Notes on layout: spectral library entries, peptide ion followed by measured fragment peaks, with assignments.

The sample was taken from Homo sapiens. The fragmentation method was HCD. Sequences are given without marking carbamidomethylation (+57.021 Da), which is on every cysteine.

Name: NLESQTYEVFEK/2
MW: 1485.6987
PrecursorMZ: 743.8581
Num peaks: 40
110.072 11
120.081 39 Imm-F
129.103 12 y1-H2O
130.087 6 y1-NH3
136.076 15 Imm-Y
147.113 14 y1
155.118 6
167.055 5
173.129 6
183.114 19
185.165 5
200.140 100 a2
201.124 9
211.108 6 b2-NH3
215.140 4
228.135 52 b2
258.147 6 y2-H2O
299.062 4
299.135 4
340.151 4 b3-NH3
357.177 23 b3
407.277 5
423.227 20 y3
435.274 24
522.294 10 y4
627.399 4
645.410 23
651.336 6 y5
652.309 4
716.484 6
814.394 6 y6
915.450 15 y7
935.514 10
940.407 4
954.542 15
1130.542 30 y9
1241.576 5 y10-H2O
1259.581 24 y10
1260.600 18
1261.587 4
Posterior probability: 99%